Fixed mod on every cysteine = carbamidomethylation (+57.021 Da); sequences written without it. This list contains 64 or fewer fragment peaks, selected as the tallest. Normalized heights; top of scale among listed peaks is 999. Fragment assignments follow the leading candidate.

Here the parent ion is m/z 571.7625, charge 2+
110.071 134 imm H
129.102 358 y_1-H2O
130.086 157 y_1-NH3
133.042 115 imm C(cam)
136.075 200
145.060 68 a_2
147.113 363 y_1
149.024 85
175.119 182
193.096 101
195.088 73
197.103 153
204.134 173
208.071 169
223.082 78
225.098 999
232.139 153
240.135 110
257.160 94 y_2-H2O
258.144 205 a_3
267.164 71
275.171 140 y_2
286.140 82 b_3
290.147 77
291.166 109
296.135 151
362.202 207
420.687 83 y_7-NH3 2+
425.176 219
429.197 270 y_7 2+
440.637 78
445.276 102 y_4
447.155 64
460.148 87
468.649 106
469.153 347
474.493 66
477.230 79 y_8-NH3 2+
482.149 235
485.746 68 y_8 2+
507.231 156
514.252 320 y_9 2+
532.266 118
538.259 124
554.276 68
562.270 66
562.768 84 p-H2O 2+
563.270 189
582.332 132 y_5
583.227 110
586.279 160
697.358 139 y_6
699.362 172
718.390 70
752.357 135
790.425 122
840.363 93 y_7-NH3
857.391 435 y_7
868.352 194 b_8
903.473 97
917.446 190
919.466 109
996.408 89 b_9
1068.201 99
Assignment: DGICDHGIQK
Assignment confidence: 0.90
Elemental formula: C46H75N15O17S
Error: -7.1 ppm
Intensity explained: 38%
Backbone bonds with an ion: 8 of 9
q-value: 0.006
Order not shown by the fragments: G7-I8

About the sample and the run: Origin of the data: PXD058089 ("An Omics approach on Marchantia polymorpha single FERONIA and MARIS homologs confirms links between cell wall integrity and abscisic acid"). Species: Marchantia polymorpha. Sample conditions: run type: fraction series; material: thallus with rhizoids; pooled conditions: Tak-1, Tak-2, Mpfer-1, Mpmri-1; extract: strong cation exchange fractionation; fraction: SCX fraction 6. The proteins were cleaved with trypsin. The peptide ions were fragmented by HCD; the mass spectrometer was Q Exactive Plus.